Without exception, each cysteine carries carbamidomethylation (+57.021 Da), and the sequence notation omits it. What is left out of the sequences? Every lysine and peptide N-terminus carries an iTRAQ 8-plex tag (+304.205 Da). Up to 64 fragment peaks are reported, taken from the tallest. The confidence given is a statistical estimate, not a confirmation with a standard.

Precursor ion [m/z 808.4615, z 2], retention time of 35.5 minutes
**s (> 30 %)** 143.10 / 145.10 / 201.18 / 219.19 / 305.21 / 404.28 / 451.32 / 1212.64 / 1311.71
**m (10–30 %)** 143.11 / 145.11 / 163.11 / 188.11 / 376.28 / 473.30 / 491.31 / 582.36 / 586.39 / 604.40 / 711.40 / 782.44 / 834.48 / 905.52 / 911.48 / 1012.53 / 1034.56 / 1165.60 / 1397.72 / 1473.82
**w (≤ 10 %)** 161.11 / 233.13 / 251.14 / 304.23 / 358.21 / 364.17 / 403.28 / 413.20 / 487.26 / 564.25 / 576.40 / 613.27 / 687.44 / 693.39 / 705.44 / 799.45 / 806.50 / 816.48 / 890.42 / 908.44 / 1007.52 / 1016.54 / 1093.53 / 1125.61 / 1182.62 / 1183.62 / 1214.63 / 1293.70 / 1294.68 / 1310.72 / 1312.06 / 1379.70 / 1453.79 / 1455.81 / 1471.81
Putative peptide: VSLTEAEMK
Confidence: secure
Calculated monoisotopic mass: 1614.9112 Da | Error: -1.7 ppm | Share of listed intensity explained: 50% | Source protein: Spermatogonial stem-cell renewal factor (C7M84_019389, A0A3R7P724) | Position in protein: 530-538 | Protein's organism: Penaeus vannamei | Measured neutral mass: 1614.908 Da
Fragment matches:
y1: 451.32
y2: 582.36
y3: 711.40
y4: 782.44
y5: 911.48
y6: 1012.53
y7: 1125.61
y8: 1212.64
b1: 404.28
b2: 491.31
b3: 604.40
b4: 705.44
b5: 834.48
b6: 905.52
b7: 1034.56
b8: 1165.60
y3-H2O: 693.39
b2-H2O: 473.30
b3-H2O: 586.39
b4-H2O: 687.44
b5-H2O: 816.48
b7-H2O: 1016.54
a1: 376.28
a3: 576.40
a5: 806.50
p-H2O++: 799.45
intact tag: 305.21

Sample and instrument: The sample material stems from Penaeus vannamei. Sample conditions: material: hepatopancreas; treatment: white spot syndrome virus infection; time: 12 h post infection. Proteolysis was carried out with trypsin. Tandem mass spectra were obtained on Q Exactive HF.